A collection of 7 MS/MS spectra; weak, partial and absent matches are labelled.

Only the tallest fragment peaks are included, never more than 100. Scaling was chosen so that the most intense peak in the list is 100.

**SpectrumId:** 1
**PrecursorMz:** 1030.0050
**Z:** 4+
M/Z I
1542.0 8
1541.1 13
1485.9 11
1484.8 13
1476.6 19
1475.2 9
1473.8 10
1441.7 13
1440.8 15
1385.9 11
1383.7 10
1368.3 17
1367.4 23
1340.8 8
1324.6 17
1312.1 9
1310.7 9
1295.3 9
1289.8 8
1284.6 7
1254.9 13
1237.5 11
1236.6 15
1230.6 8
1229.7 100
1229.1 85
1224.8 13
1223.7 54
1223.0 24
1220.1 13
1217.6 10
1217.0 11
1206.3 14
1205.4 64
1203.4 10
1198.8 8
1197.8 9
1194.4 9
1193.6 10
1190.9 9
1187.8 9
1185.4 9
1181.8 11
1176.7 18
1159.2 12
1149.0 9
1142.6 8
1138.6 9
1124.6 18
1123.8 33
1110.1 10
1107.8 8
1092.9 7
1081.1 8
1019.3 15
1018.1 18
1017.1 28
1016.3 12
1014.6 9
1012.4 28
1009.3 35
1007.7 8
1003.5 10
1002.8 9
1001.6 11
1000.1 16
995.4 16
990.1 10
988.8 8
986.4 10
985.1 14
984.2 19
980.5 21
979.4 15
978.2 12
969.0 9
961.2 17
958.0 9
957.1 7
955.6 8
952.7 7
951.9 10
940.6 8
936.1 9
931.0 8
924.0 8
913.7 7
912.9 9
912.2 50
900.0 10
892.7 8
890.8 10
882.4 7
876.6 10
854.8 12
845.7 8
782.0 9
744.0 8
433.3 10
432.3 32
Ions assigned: 432.3 [y_4]; 433.3 [y_4 13C]; 912.2 [b_24+++]; 936.1 [y_17++]; 979.4 [y_9]; 1123.8 [b_20++]; 1205.4 [b_21++ or b_32+++]; 1229.1 [y_22++ or b_33+++]; 1236.6 [y_12]; 1237.5 [y_12 13C]; 1310.7 [b_23++]; 1367.4 [b_24++]; 1383.7 [y_13]; 1440.8 [b_25++]; 1541.1 [b_27++]
Top hit: KLVNEAGYLEVNNDTLQSTRYPNIFSIGDC[Carbamidomethyl]NSAPTSK selected as M+1
Probability: 50%
Runners-up: KLVN[Deamidated]EAGYLEVNNDTLQSTRYPNIFSIGDC[Carbamidomethyl]NSAPTSK, probability 15%; KLVNEAGYLEVNNDTLQSTRYPN[Deamidated]IFSIGDC[Carbamidomethyl]NSAPTSK, probability 10%; KLVNEAGYLEVNN[Deamidated]DTLQSTRYPNIFSIGDC[Carbamidomethyl]NSAPTSK, probability 5%; something unlisted, probability 20%
Precursor neutral mass: 4115.991 Da (M+1 peak)

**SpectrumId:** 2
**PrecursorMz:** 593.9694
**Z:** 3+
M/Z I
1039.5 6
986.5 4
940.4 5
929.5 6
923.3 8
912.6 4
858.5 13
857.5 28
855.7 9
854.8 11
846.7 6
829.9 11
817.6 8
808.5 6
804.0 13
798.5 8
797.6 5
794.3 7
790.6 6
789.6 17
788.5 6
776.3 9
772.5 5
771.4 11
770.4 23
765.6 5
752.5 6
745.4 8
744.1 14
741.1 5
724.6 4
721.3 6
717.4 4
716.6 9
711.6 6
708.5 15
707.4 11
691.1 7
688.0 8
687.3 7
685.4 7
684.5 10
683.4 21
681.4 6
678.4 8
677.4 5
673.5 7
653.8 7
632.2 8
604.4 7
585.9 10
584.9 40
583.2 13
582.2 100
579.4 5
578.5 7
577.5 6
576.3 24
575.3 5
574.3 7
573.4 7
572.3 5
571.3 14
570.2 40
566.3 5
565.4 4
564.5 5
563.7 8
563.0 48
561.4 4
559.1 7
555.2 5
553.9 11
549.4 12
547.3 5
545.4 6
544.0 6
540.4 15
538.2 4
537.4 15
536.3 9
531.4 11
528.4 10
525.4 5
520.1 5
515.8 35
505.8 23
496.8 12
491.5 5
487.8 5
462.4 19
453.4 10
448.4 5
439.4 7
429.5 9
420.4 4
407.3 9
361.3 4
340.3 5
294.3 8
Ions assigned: 294.3 [y_2]; 407.3 [y_3]; 462.4 [b_9++]; 496.8 [b_10-H2O++]; 505.8 [b_10++]; 528.4 [y_9-H2O++]; 537.4 [y_9++ or b_5]; 540.4 [b_11-H2O++]; 549.4 [b_11++]; 570.2 [y_4]; 571.3 [y_4 13C]; 576.3 [b_6-H2O]; 577.5 [b_6-H2O 13C]; 584.9 [y_10-H2O++]; 678.4 [b_13-H2O++]; 683.4 [y_5]; 684.5 [y_5 13C]; 687.3 [b_13++]; 707.4 [b_7]; 744.1 [b_14++]; 770.4 [y_6]; 771.4 [y_6 13C]; 776.3 [b_8-H2O]; 794.3 [b_8]; 817.6 [b_15++]; 854.8 [y_15++]; 857.5 [y_7]; 858.5 [y_7 13C]; 986.5 [y_8]
Top hit: AN[Deamidated]NVHGLSESSLYIFK
Probability: 65%
Runners-up: ANN[Deamidated]VHGLSESSLYIFK, probability 25%
Precursor neutral mass: 1778.886 Da

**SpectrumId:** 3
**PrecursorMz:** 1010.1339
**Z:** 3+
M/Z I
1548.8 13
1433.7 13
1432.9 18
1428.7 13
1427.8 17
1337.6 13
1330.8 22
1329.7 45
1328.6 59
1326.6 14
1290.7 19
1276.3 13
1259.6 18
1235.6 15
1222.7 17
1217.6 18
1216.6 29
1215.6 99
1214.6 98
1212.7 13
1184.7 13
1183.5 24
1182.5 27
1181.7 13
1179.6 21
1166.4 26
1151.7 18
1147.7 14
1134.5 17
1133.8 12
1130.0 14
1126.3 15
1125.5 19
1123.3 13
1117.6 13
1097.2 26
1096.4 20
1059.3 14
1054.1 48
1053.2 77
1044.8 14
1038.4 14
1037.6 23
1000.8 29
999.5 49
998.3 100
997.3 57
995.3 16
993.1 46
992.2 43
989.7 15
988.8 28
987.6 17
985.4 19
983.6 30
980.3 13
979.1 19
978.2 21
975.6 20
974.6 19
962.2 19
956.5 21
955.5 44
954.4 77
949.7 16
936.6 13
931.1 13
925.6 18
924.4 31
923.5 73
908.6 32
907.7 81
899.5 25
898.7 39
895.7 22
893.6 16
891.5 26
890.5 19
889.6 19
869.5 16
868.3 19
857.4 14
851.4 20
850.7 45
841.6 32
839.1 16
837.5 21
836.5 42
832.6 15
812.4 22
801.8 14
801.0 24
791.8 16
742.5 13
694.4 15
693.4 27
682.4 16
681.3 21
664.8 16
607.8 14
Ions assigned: 742.5 [y_6]; 801.0 [b_15++]; 836.5 [b_7]; 837.5 [b_7 13C]; 850.7 [b_16++]; 857.4 [y_7]; 907.7 [b_17++]; 923.5 [b_8]; 924.4 [b_8 13C]; 954.4 [y_8]; 955.5 [y_8 13C]; 1037.6 [b_19++]; 1053.2 [y_19++]; 1117.6 [y_9]; 1214.6 [y_10]; 1235.6 [b_12]; 1290.7 [b_23++]; 1328.6 [y_11]; 1329.7 [y_11 13C]
Top hit: RQTTDSFSPGTGSM[Oxidation]MVNPYPDFFTSLK selected as M+1
Probability: 50%
Runners-up: RQTTDSFSPGTGSMM[Oxidation]VNPYPDFFTSLK selected as M+1, probability 50%
Precursor neutral mass: 3027.380 Da (M+1 peak)

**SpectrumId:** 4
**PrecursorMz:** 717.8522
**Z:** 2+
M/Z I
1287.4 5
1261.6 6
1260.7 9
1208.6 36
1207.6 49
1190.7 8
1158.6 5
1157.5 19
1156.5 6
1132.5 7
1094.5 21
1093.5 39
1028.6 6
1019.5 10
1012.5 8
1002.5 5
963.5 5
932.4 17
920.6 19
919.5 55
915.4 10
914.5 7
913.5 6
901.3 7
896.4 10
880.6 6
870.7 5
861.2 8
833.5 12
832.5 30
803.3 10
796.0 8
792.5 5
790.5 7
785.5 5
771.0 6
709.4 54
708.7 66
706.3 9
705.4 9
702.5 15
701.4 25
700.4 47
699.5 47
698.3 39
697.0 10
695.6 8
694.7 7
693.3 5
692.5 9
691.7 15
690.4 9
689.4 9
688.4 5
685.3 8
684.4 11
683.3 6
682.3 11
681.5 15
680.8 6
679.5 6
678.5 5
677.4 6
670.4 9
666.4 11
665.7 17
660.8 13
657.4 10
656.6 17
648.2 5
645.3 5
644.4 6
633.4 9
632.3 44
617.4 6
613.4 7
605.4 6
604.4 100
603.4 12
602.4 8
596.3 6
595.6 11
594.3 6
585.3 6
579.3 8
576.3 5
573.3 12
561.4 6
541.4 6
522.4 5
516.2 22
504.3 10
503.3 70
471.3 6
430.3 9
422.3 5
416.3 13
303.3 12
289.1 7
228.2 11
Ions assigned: 228.2 [b_2]; 303.3 [y_2]; 416.3 [y_3]; 503.3 [y_4]; 504.3 [y_4 13C]; 516.2 [b_4]; 585.3 [b_5-H2O]; 603.4 [b_5]; 604.4 [y_10++]; 632.3 [y_5]; 633.4 [y_5 13C]; 660.8 [y_11++]; 698.3 [b_6-H2O]; 708.7 [parent-H2O++]; 785.5 [b_7-H2O]; 803.3 [b_7]; 832.5 [y_7]; 833.5 [y_7 13C]; 914.5 [b_8-H2O]; 915.4 [b_8-NH3]; 919.5 [y_8]; 920.6 [y_8 13C]; 932.4 [b_8]; 1002.5 [b_9-NH3]; 1019.5 [b_9]; 1093.5 [y_9]; 1094.5 [y_9 13C]; 1132.5 [b_10]; 1207.6 [y_10]; 1208.6 [y_10 13C]; 1260.7 [b_11]; 1261.6 [b_11 13C]
Top hit: NINC[Propionamide]SISESLQR
Probability: 90%
PTMs: propionamide on C4; Precursor neutral mass: 1433.690 Da

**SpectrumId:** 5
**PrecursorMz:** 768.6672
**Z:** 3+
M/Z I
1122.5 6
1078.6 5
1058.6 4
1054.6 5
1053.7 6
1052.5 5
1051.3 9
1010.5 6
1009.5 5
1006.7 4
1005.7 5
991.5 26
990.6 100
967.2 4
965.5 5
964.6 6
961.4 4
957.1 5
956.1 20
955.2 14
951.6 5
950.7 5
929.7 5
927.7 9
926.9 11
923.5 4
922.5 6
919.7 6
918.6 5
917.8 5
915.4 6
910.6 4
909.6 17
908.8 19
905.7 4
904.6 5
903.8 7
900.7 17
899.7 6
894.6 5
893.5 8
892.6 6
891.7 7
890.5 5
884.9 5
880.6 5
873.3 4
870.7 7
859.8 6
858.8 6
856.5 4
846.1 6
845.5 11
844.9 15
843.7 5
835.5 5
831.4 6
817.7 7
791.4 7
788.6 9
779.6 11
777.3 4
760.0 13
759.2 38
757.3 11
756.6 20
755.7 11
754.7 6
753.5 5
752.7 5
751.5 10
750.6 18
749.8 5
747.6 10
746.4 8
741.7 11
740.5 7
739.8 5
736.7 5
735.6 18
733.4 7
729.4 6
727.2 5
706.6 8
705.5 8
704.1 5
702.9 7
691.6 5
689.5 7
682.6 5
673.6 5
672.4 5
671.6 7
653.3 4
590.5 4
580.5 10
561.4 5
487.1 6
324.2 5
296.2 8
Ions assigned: 324.2 [b_2]; 487.1 [b_3]; 561.4 [y_4]; 746.4 [b_5]; 756.6 [b_11++]; 779.6 [y_12++]; 791.4 [y_6]; 844.9 [y_13++]; 908.8 [y_14++]; 922.5 [y_7]; 923.5 [y_7 13C]; 956.1 [b_14-H2O++]; 961.4 [b_7]; 990.6 [y_15++]; 1051.3 [y_8]; 1052.5 [y_8 13C]
Top hit: C[Carbamidomethyl]YYQMSQYKEMTEWLDK selected as M+1
Probability: 99%
PTMs: carbamidomethylation on C1; Precursor neutral mass: 2302.980 Da (M+1 peak)

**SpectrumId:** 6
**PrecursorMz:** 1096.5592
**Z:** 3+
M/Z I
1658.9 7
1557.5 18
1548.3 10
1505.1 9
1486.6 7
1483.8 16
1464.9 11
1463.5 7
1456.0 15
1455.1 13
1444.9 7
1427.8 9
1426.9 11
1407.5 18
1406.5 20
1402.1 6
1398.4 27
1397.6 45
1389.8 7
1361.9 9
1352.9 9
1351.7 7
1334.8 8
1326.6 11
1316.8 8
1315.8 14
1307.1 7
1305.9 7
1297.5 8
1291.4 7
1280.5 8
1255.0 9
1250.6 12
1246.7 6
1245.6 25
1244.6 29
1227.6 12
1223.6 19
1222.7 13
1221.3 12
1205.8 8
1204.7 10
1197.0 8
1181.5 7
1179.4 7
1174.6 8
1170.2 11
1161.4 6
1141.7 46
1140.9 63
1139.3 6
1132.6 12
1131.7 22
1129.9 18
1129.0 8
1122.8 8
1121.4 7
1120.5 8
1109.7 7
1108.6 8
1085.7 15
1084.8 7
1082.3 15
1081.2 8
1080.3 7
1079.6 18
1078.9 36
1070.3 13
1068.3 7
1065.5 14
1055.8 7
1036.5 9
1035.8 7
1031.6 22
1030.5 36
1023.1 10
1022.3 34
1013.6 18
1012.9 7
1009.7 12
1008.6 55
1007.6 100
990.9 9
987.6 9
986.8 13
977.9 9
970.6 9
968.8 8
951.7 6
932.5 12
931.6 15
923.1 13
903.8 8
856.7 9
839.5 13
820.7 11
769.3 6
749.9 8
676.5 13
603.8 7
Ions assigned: 676.5 [y_5]; 839.5 [y_6]; 931.6 [b_9]; 1007.6 [y_8]; 1008.6 [y_8 13C]; 1013.6 [b_10-NH3 or y_17-H2O++]; 1022.3 [y_17++]; 1030.5 [b_10]; 1031.6 [b_10 13C]; 1078.9 [y_18++]; 1108.6 [y_9]; 1109.7 [y_9 13C]; 1120.5 [y_19-H2O++]; 1129.9 [y_19++]; 1131.7 [b_11]; 1132.6 [b_11 13C]; 1140.9 [b_21++]; 1179.4 [y_20++]; 1204.7 [y_10-H2O]; 1205.8 [y_10-H2O 13C]; 1222.7 [y_10]; 1244.6 [b_12]; 1245.6 [b_12 13C]; 1315.8 [b_13]; 1316.8 [b_13 13C]; 1351.7 [y_11]; 1444.9 [b_14]; 1483.8 [b_27++]; 1557.5 [b_28++]; 1658.9 [b_16]
Top hit: FNVDPSTGLVTLAQ[Deamidated]TLDYENTPAYQLLFR
Probability: 40%
Runners-up: FN[Deamidated]VDPSTGLVTLAQTLDYENTPAYQLLFR, probability 35%; FNVDPSTGLVTLAQTLDYENTPAYQLLFR selected as M+1, probability 10%; something unlisted, probability 15%
Precursor neutral mass: 3286.656 Da

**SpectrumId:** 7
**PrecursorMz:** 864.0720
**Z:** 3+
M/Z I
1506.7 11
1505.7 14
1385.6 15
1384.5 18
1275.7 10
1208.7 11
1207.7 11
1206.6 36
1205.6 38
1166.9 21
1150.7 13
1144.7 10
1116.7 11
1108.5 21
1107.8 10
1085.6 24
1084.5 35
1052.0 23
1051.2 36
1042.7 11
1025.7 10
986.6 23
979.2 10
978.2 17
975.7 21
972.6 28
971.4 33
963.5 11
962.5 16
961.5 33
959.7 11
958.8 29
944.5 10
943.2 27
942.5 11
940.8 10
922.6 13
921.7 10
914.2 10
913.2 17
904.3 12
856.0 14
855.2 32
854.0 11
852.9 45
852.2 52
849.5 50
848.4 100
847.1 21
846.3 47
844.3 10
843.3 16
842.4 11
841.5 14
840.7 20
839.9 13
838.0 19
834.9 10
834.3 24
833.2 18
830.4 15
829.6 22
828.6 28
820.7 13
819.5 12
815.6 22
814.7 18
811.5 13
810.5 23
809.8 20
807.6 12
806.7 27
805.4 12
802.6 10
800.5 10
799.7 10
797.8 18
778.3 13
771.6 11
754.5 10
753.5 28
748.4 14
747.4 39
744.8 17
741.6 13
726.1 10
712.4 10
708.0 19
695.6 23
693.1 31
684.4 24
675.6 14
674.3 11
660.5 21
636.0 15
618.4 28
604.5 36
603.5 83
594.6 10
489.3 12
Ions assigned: 489.3 [y_4]; 603.5 [y_10++]; 618.4 [y_5]; 636.0 [b_12++]; 660.5 [y_11++]; 674.3 [b_6]; 693.1 [b_13++]; 741.6 [b_14++]; 747.4 [y_6]; 748.4 [y_6 13C]; 753.5 [y_13++]; 848.4 [y_7]; 849.5 [y_7 13C]; 961.5 [y_8]; 962.5 [y_8 13C]; 971.4 [b_9]; 986.6 [b_18++]; 1051.2 [b_19++]; 1084.5 [b_10]; 1085.6 [b_10 13C]; 1108.5 [y_9]; 1205.6 [y_10]; 1206.6 [y_10 13C]; 1505.7 [y_13]; 1506.7 [y_13 13C]
Top hit: KSDDNNPSLIGENPFLTEENAER selected as M+1
Probability: 80%
Runners-up: KSDDNNPSLIGEN[Deamidated]PFLTEENAER, probability 5%; something unlisted, probability 15%
Precursor neutral mass: 2589.194 Da (M+1 peak)

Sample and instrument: Biological source: Magallana gigas. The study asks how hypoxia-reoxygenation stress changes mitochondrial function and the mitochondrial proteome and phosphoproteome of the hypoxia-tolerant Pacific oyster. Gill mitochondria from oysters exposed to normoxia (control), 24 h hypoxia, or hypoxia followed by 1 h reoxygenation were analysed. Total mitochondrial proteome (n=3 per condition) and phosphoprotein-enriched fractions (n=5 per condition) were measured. Digestion enzyme: trypsin. Fragment tolerance: 0.5 m/z.